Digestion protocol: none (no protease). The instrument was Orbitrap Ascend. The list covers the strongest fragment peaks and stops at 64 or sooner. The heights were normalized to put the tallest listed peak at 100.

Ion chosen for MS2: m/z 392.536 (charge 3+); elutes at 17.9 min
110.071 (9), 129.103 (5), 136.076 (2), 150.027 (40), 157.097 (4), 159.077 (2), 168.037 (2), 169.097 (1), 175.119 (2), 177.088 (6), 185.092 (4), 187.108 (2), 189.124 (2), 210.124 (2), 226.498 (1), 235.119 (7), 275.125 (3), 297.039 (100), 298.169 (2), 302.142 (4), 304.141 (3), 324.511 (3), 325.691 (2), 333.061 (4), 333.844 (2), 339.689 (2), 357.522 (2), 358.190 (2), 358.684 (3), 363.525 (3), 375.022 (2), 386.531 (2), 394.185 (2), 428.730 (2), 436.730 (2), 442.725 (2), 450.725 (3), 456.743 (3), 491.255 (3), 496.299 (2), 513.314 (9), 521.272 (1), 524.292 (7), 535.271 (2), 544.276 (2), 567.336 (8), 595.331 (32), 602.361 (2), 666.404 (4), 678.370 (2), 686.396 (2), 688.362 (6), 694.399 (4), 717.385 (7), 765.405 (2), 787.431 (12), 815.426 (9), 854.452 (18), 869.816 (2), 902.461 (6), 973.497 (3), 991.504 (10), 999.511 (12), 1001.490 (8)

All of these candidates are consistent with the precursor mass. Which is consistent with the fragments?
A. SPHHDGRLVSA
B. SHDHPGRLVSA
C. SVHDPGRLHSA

Result: A, SPHHDGRLVSA.

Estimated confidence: 99%
What each peak is: 177.088 y2; 602.361 y6; 717.385 y7; 854.452 y8; 991.504 y9; 363.525 y10^3+; 185.092 b2; 394.185 b7^2+; 450.725 b8^2+; 999.511 b9; 159.077 y2-18; 973.497 y9-18; 304.141 b3-18; 491.255 b9-18^2+; 535.271 b10-17^2+; 157.097 a2; 386.531 precursor-18^3+; 110.071 immonium H